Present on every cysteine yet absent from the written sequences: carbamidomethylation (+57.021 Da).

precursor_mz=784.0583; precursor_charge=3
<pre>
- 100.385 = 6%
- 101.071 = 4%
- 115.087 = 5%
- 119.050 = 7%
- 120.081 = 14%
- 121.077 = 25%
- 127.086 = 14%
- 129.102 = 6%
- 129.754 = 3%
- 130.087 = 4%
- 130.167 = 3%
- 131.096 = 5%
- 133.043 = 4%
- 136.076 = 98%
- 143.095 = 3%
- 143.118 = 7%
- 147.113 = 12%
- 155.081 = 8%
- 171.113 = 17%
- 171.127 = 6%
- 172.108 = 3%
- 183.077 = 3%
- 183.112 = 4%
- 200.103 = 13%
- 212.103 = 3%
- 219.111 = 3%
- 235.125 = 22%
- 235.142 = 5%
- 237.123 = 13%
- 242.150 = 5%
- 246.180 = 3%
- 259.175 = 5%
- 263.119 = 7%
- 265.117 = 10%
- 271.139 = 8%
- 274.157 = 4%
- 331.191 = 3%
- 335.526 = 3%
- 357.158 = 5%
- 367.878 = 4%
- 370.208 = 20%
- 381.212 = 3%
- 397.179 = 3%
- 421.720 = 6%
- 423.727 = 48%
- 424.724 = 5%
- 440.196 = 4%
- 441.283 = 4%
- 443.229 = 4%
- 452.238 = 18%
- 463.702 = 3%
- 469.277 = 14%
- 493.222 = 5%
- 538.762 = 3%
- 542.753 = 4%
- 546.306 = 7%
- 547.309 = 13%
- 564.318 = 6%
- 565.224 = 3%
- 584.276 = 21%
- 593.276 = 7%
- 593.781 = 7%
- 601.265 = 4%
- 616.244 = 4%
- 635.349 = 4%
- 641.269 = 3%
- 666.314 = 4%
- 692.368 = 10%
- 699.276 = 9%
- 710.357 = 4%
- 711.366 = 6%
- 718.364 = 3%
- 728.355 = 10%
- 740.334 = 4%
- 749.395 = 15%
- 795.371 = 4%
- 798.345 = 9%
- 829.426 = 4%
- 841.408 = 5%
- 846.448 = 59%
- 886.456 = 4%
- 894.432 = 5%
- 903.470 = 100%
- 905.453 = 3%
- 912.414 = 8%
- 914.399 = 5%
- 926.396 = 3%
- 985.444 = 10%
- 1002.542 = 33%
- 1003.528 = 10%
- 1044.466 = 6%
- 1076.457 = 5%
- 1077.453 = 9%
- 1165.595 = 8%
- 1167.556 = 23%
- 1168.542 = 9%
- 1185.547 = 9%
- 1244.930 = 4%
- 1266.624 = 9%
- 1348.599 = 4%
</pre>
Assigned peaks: [(147.113, "y1 +K"), (246.180, "y2 +V"), (564.318, "y5 +GNF"), (635.349, "y6 +A"), (692.368, "y7 +G"), (749.395, "y8 +G"), (846.448, "y9 +P"), (423.727, "y9++"), (903.470, "y10 +G"), (452.238, "y10++"), (1002.542, "y11 +V"), (1165.595, "y12 +Y"), (1266.624, "y13 +T"), (171.113, "b2 +VA"), (242.150, "b3 +A"), (370.208, "b4 +Q"), (469.277, "b5 +V"), (728.355, "b8 +DSG"), (985.444, "b10 +PC"), (1185.547, "b12 +VT"), (1348.599, "b13 +Y"), (129.102, "y1-H2O"), (130.087, "y1-NH3"), (829.426, "y9-NH3"), (886.456, "y10-NH3"), (710.357, "b8-H2O"), (1167.556, "b12-H2O"), (1168.542, "b12-NH3"), (143.118, "a2"), (441.283, "a5"), (127.086, "internal-GP-CO"), (155.081, "internal-GP"), (172.108, "internal-AQ-CO"), (200.103, "internal-AQ"), (212.103, "internal-GPG"), (237.123, "internal-TY-CO"), (265.117, "internal-TY"), (271.139, "internal-AAQ"), (357.158, "internal-PCV"), (101.071, "imm Q"), (120.081, "imm F"), (133.043, "imm C(cam)"), (136.076, "imm Y")]
Suggested sequence: VAAQVDSGPCVTYVGPGGAGNFVK [almost certain]
Mods: only the fixed ones
Intensity explained: 67%
Measured neutral mass: 2349.153 Da

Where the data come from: Taxon: Physcomitrium patens. Conditions of this sample: material: protonema; treatment: high light; time: 1 h; mixed genotypes: wild type background (plastid roGFP2 sensor line) and gr1 knockout. Proteolytic enzyme: trypsin. For these measurements the instrument was Q Exactive and fragmentation was done by HCD.